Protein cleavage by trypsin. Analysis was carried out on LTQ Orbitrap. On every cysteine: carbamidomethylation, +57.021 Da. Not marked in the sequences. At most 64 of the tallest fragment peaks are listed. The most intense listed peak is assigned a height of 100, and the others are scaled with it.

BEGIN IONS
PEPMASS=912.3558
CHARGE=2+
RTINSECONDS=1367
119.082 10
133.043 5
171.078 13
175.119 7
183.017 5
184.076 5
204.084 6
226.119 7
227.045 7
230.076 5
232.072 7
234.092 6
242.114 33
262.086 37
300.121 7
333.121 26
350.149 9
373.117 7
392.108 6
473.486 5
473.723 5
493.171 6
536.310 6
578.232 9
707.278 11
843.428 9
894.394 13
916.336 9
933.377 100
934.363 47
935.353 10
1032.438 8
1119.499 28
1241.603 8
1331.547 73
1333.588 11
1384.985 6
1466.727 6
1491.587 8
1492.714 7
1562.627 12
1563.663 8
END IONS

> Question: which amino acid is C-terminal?
Arginine, symbol R.

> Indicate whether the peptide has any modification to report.
No.

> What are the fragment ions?
y1 +R 175.119
y4 +ECN 578.232
y5 +E 707.278
y7 +PE 933.377
y8 +V 1032.438
y11 +PDS 1331.547
y12 +C 1491.587
y13 +A 1562.627
b2 +TC 262.086
b3 +A 333.121
y7-NH3 916.336
a2 234.092
PDS internal 300.121
CPD internal 373.117
CAC internal 392.108
imm(C(cam)) 133.043

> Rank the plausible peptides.
1. TCACPDSVPEEECNR (0.99)

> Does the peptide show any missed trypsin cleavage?
No missed cleavages.

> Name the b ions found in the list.
b2 and b3.